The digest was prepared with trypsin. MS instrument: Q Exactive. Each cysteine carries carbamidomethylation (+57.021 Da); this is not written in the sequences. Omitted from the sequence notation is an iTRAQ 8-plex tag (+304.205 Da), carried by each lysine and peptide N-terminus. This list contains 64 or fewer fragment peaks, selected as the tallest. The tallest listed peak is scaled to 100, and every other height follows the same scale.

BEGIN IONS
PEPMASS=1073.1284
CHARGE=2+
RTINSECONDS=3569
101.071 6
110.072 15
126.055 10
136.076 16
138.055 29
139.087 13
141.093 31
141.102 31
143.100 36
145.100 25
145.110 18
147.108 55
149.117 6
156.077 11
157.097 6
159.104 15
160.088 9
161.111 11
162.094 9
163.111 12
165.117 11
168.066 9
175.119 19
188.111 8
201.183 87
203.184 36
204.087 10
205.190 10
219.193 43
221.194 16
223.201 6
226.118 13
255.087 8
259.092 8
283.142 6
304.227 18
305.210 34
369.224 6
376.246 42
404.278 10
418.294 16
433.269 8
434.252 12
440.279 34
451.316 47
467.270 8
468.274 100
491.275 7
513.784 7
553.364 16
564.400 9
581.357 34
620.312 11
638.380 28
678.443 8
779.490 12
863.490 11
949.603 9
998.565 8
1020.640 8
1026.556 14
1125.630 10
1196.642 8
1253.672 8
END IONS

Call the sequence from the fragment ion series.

Precursor m/z 1073.1284, charge 2+, neutral mass 2144.242 Da.

For the y series, read from the C-terminus and start from water plus a proton (19.018):
y1 451.316: +432.298 = K(+304.21)
y2 564.400: +113.084 = L/I
y3 678.443: +114.043 = N
y4 779.490: +101.047 = T
y6 949.603: +170.113 = a gap that fits A + V, or G + L/I (order open)
y7 1020.640: +71.037 = A
From the last y ion to the whole peptide (MH+): 1124.61 = a gap, left open

b ladder as read from the N-terminus, with a proton (1.007) as the base:
b1 468.274: +467.267 = Y with the terminal +304.21
b2 581.357: +113.083 = L/I
b3 638.380: +57.023 = G
b5 863.490: +225.110 = a gap that fits P + Q (order open)
b6 1026.556: +163.066 = Y
b7 1125.630: +99.074 = V
b ion 1253.672: +128.042 = a gap that fits Q, or A + G (order open)

From b 1253.672, y 949.603 and the neutral mass: 57.02 = G
From b 1253.672, y 779.490 and the neutral mass: 113.09 = L/I

What the steps support is YLG<gap 225.110>YVAGLTNLK; they leave the rest open. Leu and Ile weigh the same, so both are written L.

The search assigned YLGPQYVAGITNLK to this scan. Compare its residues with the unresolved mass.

Gap 225.110 -> PQ (225.111)
The whole peptide comes to 2144.245 Da, against 2144.242 measured.

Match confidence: 99%
Peak annotations:
451.316 → y1
564.400 → y2
678.443 → y3
779.490 → y4
949.603 → y6
1020.640 → y7
468.274 → b1
581.357 → b2
638.380 → b3
863.490 → b5
1026.556 → b6
1125.630 → b7
1253.672 → b9
440.279 → a1
553.364 → a2
998.565 → a6
283.142 → GPQ internal
101.071 → immonium Q
136.076 → immonium Y
305.210 → whole tag